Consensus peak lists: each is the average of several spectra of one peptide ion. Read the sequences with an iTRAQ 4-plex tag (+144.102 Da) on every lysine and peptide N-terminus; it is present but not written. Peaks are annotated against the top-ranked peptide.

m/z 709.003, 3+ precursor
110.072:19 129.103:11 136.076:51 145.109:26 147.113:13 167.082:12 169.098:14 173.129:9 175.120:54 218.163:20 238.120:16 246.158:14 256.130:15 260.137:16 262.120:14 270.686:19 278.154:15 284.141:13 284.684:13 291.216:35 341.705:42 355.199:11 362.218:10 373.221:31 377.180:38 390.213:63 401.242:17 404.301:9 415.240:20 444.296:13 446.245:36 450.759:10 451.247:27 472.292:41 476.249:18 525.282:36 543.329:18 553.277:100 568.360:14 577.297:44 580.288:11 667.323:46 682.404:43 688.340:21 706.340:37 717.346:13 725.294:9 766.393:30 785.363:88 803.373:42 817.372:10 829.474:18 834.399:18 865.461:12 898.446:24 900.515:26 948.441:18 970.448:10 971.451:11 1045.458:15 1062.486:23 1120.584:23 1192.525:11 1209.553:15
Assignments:
175.120	y(1)
377.180	y(3)
476.249	y(4)
577.297	y(5)
706.340	y(6)
834.399	y(7)
948.441	y(8)
1062.486	y(9)
1209.553	y(10)
390.213	b(3)
553.277	b(4)
803.373	b(6)
817.372	y(7)-17
1045.458	y(9)-17
1192.525	y(10)-17
785.363	b(6)-18
898.446	b(7)-18
362.218	a(3)
525.282	a(4)
262.120	int FN
136.076	imm(Y)
145.109	cleaved tag
What it could be:
- SSAYYSIFNNQETVSDR 99%
Calculated mass: 2123.9882 Da
Explained intensity: 48%
Backbone bonds with an ion: 12 of 16

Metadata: The sample comes from Plasmodium falciparum. The experiment used HCD for fragmentation.